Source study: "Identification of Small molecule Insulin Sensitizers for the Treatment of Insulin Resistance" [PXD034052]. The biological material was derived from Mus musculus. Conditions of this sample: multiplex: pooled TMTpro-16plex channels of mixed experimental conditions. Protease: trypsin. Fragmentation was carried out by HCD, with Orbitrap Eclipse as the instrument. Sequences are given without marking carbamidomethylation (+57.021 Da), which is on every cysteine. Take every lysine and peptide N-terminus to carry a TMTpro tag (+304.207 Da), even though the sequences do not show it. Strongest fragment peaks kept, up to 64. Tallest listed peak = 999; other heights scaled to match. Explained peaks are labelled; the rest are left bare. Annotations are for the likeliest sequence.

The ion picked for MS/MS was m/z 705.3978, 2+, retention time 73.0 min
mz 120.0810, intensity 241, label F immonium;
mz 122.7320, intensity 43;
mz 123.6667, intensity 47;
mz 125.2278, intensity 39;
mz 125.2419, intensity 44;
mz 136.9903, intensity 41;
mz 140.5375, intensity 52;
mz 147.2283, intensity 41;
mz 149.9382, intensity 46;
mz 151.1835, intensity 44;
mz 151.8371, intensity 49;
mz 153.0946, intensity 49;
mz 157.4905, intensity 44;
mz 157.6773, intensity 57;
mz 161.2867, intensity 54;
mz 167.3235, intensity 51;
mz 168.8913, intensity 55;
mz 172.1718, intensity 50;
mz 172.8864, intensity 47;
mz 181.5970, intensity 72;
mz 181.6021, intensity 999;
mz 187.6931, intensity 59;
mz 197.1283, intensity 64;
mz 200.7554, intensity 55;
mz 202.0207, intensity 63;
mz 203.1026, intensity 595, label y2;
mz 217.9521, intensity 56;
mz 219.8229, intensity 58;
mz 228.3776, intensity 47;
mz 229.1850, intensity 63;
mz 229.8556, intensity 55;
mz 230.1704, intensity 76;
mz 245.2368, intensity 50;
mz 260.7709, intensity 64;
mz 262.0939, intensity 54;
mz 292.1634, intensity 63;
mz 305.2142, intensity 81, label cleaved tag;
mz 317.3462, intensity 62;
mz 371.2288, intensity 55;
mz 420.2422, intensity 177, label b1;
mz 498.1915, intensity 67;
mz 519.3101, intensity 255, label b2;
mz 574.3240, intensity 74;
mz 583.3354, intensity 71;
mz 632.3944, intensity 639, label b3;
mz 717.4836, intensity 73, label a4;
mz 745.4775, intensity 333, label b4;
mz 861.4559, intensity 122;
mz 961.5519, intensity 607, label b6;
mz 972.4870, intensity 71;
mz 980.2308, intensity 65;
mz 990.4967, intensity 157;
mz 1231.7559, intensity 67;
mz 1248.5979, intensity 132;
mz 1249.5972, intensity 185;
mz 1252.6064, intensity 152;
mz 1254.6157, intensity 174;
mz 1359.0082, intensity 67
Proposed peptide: DVLLTDFVPS (99%)
Modifications: only the fixed ones
Theoretical neutral mass: 1408.7774 Da
Mass error: +2.6 ppm
Matched intensity: 41%
Bonds covered: 6 of 9
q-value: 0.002
Termini: one end was not made by the enzyme
Order not fixed by the main ion series: T5-D6, F7-V8, P9-S10